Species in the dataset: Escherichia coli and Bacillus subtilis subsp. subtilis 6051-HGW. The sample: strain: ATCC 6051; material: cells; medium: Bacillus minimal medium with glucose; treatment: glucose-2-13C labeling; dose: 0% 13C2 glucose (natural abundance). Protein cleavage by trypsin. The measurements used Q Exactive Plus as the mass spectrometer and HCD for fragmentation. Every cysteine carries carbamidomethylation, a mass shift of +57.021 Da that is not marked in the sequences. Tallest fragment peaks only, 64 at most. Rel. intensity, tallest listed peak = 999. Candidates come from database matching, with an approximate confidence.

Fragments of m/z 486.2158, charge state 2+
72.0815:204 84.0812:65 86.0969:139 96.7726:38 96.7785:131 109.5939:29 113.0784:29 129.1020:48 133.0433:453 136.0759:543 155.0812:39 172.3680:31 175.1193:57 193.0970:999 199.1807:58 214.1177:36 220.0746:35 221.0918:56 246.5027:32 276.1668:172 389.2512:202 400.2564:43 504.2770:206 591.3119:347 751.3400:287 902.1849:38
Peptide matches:
#1 GYCSDITR (very high)
Modified residues: only the fixed ones; Elemental formula: C39H62N12O15S; Theoretical neutral mass: 970.4178 Da; Precursor error: -0.8 ppm; Cleavages seen: 6 of 7; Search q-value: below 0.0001; Measured neutral mass: 970.417 Da; Order taken from the database: G1-Y2
Annotation: 86.0969 (imm L/I), 133.0433 (imm C(cam)), 136.0759 (imm Y), 175.1193 (y1+), 193.0970 (a2+), 221.0918 (b2+), 276.1668 (y2+), 389.2512 (y3+), 504.2770 (y4+), 591.3119 (y5+), 751.3400 (y6+)